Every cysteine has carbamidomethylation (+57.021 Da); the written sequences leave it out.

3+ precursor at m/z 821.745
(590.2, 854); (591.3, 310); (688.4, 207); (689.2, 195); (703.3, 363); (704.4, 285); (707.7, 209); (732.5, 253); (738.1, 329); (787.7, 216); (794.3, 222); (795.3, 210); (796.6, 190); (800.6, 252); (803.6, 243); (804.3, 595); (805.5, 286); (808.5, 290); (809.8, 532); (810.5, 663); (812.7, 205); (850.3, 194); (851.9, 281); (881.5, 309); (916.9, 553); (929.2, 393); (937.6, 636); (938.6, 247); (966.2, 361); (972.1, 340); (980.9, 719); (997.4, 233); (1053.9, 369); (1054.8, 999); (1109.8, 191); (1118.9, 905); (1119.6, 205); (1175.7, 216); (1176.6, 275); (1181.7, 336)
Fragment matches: 590.2 (y5), 703.3 (y6 +L), 850.3 (y7 +F), 688.4 (y12²⁺), 738.1 (y13²⁺ +V), 794.3 (y14²⁺ +I), 851.9 (y15²⁺ +D), 916.9 (y16²⁺ +E), 980.9 (y17²⁺ +Q), 1053.9 (y18²⁺ +F), 1118.9 (y19²⁺ +E), 1175.7 (y20²⁺ +N), 966.2 (b17²⁺), 937.6 (b16²⁺ or y8), 591.3 (y5+i)
Likeliest peptide: LNEFQEDIVHISTSFLGETQR (almost certain)
Modified residues: none | Matched intensity: 44% | Cleavages seen: 13 of 20 | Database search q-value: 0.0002 | From protein: Uncharacterized protein (KP509_07G019000, A0A8T2UGC0) | Location: 457-477 | Organism: Ceratopteris richardii | Neutral mass: 2462.213 Da

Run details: In terms of species, the sample is from Ceratopteris richardii. Recorded for this sample: run type: fraction series; material: frond extract; extract: native extract, size exclusion chromatography. The proteins were cleaved with trypsin. MS/MS acquired on Orbitrap Fusion. Low-resolution MS/MS; allow 0.5 m/z on fragment masses.